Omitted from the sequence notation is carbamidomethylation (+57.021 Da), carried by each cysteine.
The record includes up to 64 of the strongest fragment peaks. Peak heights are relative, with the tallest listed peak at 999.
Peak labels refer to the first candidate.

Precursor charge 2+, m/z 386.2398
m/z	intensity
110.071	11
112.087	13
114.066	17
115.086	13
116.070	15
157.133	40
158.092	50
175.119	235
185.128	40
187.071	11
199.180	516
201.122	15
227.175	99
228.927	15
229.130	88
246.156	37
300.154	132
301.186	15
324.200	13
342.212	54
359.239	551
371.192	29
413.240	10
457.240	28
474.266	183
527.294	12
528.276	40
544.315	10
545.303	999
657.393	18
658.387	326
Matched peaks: 112.087 -> R-NH3 immonium; 157.133 -> int(LA-CO); 158.092 -> y1-NH3; 175.119 -> y1; 185.128 -> int(LA); 187.071 -> int(AD); 199.180 -> a2; 227.175 -> b2; 229.130 -> y2-NH3; 246.156 -> y2; 300.154 -> int(LAD); 342.212 -> y3-NH3; 359.239 -> y3; 371.192 -> int(ADLA); 413.240 -> b4; 457.240 -> y4-NH3; 474.266 -> y4; 527.294 -> y5-H2O; 528.276 -> y5-NH3; 545.303 -> y5; 658.387 -> y6
Rank 1: LLADLAR
Confidence: near certain
Intensity explained: 96%; Backbone bonds with an ion: 6 of 6; Order not shown by the fragments: none

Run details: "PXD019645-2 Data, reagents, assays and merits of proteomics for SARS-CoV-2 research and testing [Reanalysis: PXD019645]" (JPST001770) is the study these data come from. The study provides deep-scale proteomes of cell lines used in SARS-CoV-2 research (Calu-3, Caco-2, ACE2-transfected A549 and Vero E6) and follows proteome changes in Vero E6 cells on viral infection. It also builds spectral libraries for DIA and PRM assays of SARS-CoV-2 proteins. Digestion was done with trypsin. Spectrometer: Orbitrap Fusion Lumos.